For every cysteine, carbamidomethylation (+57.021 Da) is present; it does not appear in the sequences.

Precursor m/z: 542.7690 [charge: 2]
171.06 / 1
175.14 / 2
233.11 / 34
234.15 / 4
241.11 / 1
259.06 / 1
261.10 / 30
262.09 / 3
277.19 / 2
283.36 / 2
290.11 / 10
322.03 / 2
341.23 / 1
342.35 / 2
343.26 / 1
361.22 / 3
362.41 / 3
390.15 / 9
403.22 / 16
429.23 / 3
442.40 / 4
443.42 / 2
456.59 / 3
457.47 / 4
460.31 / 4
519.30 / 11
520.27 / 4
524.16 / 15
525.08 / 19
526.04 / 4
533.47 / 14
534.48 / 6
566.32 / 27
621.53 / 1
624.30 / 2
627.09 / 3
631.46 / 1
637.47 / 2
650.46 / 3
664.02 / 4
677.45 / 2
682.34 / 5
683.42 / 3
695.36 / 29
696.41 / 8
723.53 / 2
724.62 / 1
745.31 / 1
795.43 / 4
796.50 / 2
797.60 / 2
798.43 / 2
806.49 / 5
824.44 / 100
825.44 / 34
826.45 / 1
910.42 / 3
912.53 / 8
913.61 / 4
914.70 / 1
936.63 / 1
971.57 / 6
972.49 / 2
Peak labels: 175.14 is y1 | 290.11 is y2 | 403.22 is y3 | 566.32 is y4 | 695.36 is y5 | 824.44 is y6 | 971.57 is y7 | 261.10 is b2 | 390.15 is b3 | 519.30 is b4 | 682.34 is b5 | 795.43 is b6 | 910.42 is b7 | 677.45 is y5-H2O | 806.49 is y6-H2O | 233.11 is a2 | 520.27 is b4 iso1 | 683.42 is b5 iso1 | 696.41 is y5 iso1 | 796.50 is b6 iso1 | 825.44 is y6 iso1 | 972.49 is y7 iso1
Top hit: LFEEYLDR
Estimated probability: 0.99
Not ruled out: nothing close
PTMs: none
Chemical formula: C50H73N11O16
Theoretical neutral mass: 1083.5237 Da
Error: -0.2 ppm
Intensity explained: 70%

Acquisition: The sample was prepared from Populus tremula x Populus alba. Recorded for this sample: strain: INRA 717-1B4; material: leaf; extract: chitin bead affinity pull-down, SDS-PAGE gel slice in-gel tryptic digest. Proteolysis was carried out with trypsin. Instrument used: LTQ Orbitrap Velos. MS2 resolution: low (0.5 m/z tolerance).